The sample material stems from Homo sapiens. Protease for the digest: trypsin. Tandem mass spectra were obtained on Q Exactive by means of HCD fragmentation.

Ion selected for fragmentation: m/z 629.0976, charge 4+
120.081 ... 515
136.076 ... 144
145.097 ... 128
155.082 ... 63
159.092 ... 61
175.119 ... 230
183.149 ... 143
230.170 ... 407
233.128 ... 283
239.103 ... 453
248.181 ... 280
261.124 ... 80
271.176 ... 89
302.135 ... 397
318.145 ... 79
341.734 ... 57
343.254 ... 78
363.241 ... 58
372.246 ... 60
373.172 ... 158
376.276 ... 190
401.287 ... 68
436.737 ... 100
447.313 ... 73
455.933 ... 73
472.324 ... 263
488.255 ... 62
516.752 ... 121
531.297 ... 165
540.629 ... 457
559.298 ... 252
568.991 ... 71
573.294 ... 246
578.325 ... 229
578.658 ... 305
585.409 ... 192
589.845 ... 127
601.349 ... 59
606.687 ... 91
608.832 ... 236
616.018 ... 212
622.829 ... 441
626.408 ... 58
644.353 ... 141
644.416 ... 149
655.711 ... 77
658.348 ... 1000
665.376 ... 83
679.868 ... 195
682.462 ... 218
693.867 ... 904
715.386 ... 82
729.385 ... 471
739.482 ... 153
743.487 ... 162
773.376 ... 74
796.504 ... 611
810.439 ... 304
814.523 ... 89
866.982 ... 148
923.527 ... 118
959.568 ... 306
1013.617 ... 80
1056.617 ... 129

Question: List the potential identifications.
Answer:
1) [TMT6plex]-EELRDC[Carbamidomethyl]LVAAAPYGGPIALLR (very high, 99%)

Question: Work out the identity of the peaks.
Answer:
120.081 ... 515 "none"
136.076 ... 144 "Imm-Y"
145.097 ... 128 "none"
155.082 ... 63 "int. GP"
159.092 ... 61 "none"
175.119 ... 230 "y1"
183.149 ... 143 "none"
230.170 ... 407 "whole tag"
233.128 ... 283 "int. PY-28"
239.103 ... 453 "none"
248.181 ... 280 "none"
261.124 ... 80 "int. PY"
271.176 ... 89 "y2-17"
302.135 ... 397 "none"
318.145 ... 79 "int. PYG"
341.734 ... 57 "y6^2"
343.254 ... 78 "none"
363.241 ... 58 "none"
372.246 ... 60 "none"
373.172 ... 158 "none"
376.276 ... 190 "none"
401.287 ... 68 "y3"
436.737 ... 100 "b5^2"
447.313 ... 73 "none"
455.933 ... 73 "none"
472.324 ... 263 "y4"
488.255 ... 62 "b2"
516.752 ... 121 "b6^2"
531.297 ... 165 "none"
540.629 ... 457 "none"
559.298 ... 252 "none"
568.991 ... 71 "none"
573.294 ... 246 "b7^2"
578.325 ... 229 "none"
578.658 ... 305 "none"
585.409 ... 192 "y5"
589.845 ... 127 "none"
601.349 ... 59 "none"
606.687 ... 91 "none"
608.832 ... 236 "none"
616.018 ... 212 "none"
622.829 ... 441 "b8^2"
626.408 ... 58 "none"
644.353 ... 141 "none"
644.416 ... 149 "none"
655.711 ... 77 "none"
658.348 ... 1000 "b9^2"
665.376 ... 83 "none"
679.868 ... 195 "none"
682.462 ... 218 "y6"
693.867 ... 904 "b10^2"
715.386 ... 82 "none"
729.385 ... 471 "b11^2"
739.482 ... 153 "y7"
743.487 ... 162 "none"
773.376 ... 74 "none"
796.504 ... 611 "y8"
810.439 ... 304 "none"
814.523 ... 89 "none"
866.982 ... 148 "none"
923.527 ... 118 "none"
959.568 ... 306 "y9"
1013.617 ... 80 "none"
1056.617 ... 129 "y10"

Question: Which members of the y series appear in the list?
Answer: y1, y3, y4, y5, y6, y7, y8, y9 and y10.

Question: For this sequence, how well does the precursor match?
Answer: The calculated m/z equals 629.0991; accordingly, the error equals -2.5 ppm.

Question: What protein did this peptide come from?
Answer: Vacuolar protein sorting-associated protein 16 homolog (VPS16, Q9H269), residues 31 to 51.